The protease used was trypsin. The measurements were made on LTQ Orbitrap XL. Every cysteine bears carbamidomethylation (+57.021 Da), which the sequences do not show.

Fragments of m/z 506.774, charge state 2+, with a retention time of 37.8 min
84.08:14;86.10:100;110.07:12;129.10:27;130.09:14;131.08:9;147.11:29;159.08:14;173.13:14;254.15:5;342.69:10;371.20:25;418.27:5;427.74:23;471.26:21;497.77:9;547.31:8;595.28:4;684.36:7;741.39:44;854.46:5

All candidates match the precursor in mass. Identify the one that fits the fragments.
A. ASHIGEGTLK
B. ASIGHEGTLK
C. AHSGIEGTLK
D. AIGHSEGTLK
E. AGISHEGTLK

Option: B; peptide: ASIGHEGTLK. A count of matched b and y ions gives 7 for A, 11 for B, 5 for C, 5 for D and 7 for E.

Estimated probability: 99%
Marked peaks: 84.08 imm. K-NH3 | 86.10 imm. L/I | 110.07 imm. H | 129.10 y1-H2O | 130.09 y1-NH3 | 131.08 a2 | 147.11 y1 | 159.08 b2 | 254.15 b3-H2O | 342.69 y6²⁺ | 371.20 y7²⁺ | 418.27 y4 | 427.74 y8²⁺ | 471.26 y9²⁺ | 497.77 parent-H2O²⁺ | 547.31 y5 | 595.28 b6 | 684.36 y6 | 741.39 y7